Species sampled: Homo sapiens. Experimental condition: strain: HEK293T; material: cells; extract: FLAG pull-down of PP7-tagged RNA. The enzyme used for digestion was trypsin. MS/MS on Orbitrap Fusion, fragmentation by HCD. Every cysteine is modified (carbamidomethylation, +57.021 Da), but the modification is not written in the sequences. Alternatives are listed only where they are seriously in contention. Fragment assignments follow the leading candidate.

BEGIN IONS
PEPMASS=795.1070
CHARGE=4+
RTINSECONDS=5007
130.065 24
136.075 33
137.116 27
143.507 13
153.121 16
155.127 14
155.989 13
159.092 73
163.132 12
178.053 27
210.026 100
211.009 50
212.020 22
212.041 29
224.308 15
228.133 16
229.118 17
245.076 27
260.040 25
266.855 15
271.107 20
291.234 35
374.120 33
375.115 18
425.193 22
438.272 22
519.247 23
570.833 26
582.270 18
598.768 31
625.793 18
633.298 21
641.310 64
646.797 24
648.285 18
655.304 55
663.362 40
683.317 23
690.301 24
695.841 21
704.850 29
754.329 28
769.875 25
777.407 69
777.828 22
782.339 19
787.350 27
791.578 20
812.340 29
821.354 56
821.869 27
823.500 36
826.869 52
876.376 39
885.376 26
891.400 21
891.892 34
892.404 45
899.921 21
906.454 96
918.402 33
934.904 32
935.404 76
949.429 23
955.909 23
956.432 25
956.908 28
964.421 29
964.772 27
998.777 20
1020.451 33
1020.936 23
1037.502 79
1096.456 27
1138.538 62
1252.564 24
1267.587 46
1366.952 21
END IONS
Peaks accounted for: 906.454 [y7]; 1037.502 [y8]; 159.092 [Imm-W]; 777.407 [y6]; 1138.538 [y9]; 655.304 [b11^2]; 826.869 [b14^2]; 1267.587 [y10]; 663.362 [y5]; 876.376 [y14-18^2]; 291.234 [y2]; 1020.451 [b17^2]; 918.402 [y23^3]; 374.120 [int(EDE)]; 136.075 [Imm-Y]; 934.904 [y15^2]; 598.768 [b10^2]; 812.340 [y13-17^2]; 704.850 [b12^2]; 754.329 [y12-18^2]; 245.076 [int(ED)]; 137.116 [y1-18]; 885.376 [y14^2]; 646.797 [b11-17^2]; 690.301 [y11-17^2]; 949.429 [b7-18]; 519.247 [y8^2]; 955.909 [b16^2]; 425.193 [b3]; 891.400 [b15^2]; 695.841 [b12-18^2]; 625.793 [y10-17^2]; 229.118 [int(VE)]; 155.127 [y1]
Proposed peptide: WTHDK[Label:13C(6)15N(2)]YQGDGIVEDEEETMENNEEK[Label:13C(6)15N(2)]K[Label:13C(6)15N(2)] (prob. 0.99)
PTMs: a heavy SILAC label on K5, a heavy SILAC label on K25 and a heavy SILAC label on K26
Monoisotopic mass: 3176.3943 Da
Precursor error: +1.5 ppm
Explained intensity: 50%
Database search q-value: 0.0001
Source protein: Bcl-2-associated transcription factor 1 (BCLAF1, Q9NYF8)
Location: 887-912